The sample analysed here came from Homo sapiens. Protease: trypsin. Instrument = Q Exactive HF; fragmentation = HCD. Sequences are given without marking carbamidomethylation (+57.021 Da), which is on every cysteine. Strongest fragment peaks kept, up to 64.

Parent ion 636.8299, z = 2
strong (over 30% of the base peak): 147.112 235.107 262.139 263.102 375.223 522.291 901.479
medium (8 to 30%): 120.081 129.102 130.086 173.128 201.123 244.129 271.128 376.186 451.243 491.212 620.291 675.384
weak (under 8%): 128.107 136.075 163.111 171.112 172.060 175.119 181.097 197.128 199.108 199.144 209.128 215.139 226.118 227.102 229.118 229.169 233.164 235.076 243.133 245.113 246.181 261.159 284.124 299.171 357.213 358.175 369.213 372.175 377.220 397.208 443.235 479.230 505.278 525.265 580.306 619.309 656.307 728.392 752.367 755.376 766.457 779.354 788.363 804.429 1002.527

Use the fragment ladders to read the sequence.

With a charge of 2+, the precursor at m/z 636.8299 amounts to 1271.645 Da as a neutral molecule.

y ladder, starting at 19.018 for water plus a proton, read from the C-terminus:
y1 147.112: +128.094 = K
y2 246.181: +99.069 = V
y3 377.220: +131.039 = M
y4 505.278: +128.058 = Q
y6 675.384: +170.106 = a gap that fits A + V, or G + L/I (order open)
y7 804.429: +129.045 = E
y8 901.479: +97.050 = P
y9 1002.527: +101.048 = T
From the final y ion to the full peptide (MH+): 270.13 = a gap that fits N + R (order open)

b-ion ladder, read starting at the N-terminus, from a single proton (1.007):
b ion 172.060: +171.053 = a gap that fits G + N (order open)
b ion 271.128: +99.068 = V
b ion 372.175: +101.047 = T

Combined: {171.053}VTPE{170.106}QMVK. These steps give only the mass of each gap.

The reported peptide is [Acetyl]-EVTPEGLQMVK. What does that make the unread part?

[Acetyl]-E accounts for the 171.053 gap (calc. 171.053).
GL accounts for the 170.106 gap (calc. 170.106).
Calculated mass 1271.643 Da; observed 1271.645 Da.

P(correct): 85%
Peaks accounted for: 129.102 [y1-18], 130.086 [y1-17], 147.112 [y1], 172.060 [b1], 243.133 [a2], 246.181 [y2], 271.128 [b2], 284.124 [internal-PEG], 299.171 [internal-GLQ], 372.175 [b3], 377.220 [y3], 397.208 [internal-PEGL], 451.243 [y8^2], 505.278 [y4], 525.265 [internal-PEGLQ], 656.307 [internal-PEGLQM], 675.384 [y6], 804.429 [y7], 901.479 [y8], 1002.527 [y9]